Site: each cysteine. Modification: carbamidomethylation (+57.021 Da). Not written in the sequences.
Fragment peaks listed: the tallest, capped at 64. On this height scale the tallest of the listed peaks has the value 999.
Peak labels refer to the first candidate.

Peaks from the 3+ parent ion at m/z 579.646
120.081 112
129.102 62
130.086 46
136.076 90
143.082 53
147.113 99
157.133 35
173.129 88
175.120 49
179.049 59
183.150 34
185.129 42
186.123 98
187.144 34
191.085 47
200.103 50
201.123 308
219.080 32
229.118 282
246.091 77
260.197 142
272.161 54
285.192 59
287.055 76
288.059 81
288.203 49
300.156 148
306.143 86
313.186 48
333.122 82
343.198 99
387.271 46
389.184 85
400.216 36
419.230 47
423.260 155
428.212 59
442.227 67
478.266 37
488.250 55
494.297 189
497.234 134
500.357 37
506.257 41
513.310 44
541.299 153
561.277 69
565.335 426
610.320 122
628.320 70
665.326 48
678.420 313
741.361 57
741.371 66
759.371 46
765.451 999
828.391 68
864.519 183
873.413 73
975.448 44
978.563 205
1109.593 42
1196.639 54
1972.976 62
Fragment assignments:
| m/z | ion |
|---|---|
| 147.11 | y1 +K |
| 260.20 | y2 +L |
| 423.26 | y3 +Y |
| 494.30 | y4 +A |
| 565.34 | y5 +A |
| 678.42 | y6 +L |
| 765.45 | y7 +S |
| 864.52 | y8 +V |
| 978.56 | y9 +N |
| 1109.59 | y10 +M |
| 1196.64 | y11 +S |
| 229.12 | b2 +VE |
| 300.16 | b3 +A |
| 428.21 | b5 +AG |
| 541.30 | b6 +L |
| 759.37 | b8 +SM |
| 873.41 | b9 +N |
| 129.10 | y1-H2O |
| 130.09 | y1-NH3 |
| 610.32 | b7-H2O |
| 741.36 | b8-H2O |
| 201.12 | a2 |
| 272.16 | a3 |
| 400.22 | a5 |
| 143.08 | internal-AA |
| 157.13 | internal-LA-CO |
| 185.13 | internal-LA |
| 191.09 | internal-SM-CO |
| 200.10 | internal-AAG |
| 219.08 | internal-SM |
| 246.09 | internal-MN |
| 306.14 | internal-AAY |
| 313.19 | internal-AAGL |
| 333.12 | internal-SMN |
| 343.20 | internal-SLAA |
| 389.18 | internal-GLSM |
| 419.23 | internal-LAAY |
| 136.08 | Y immonium |
Rank 1: VEAAGLSMNVSLAAYLK, probability 0.99
Mods: none; Molecular formula: C77H129N19O24S; Explained intensity: 76%; Bonds covered: 14 of 16; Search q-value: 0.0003; Measured neutral mass: 1735.916 Da

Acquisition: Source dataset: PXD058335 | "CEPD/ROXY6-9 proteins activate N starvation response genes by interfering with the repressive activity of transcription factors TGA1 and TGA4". The analysed material came from Arabidopsis thaliana. Sample details: strain: Col-0; material: root; treatment: biotin 150 µM, 1 h; extract: streptavidin pull-down of biotinylated proteins. Proteins were cut into peptides with trypsin. Spectra were acquired on Q Exactive HF. Fragment peaks have been charge-reduced to 1+ wherever their charge could be determined.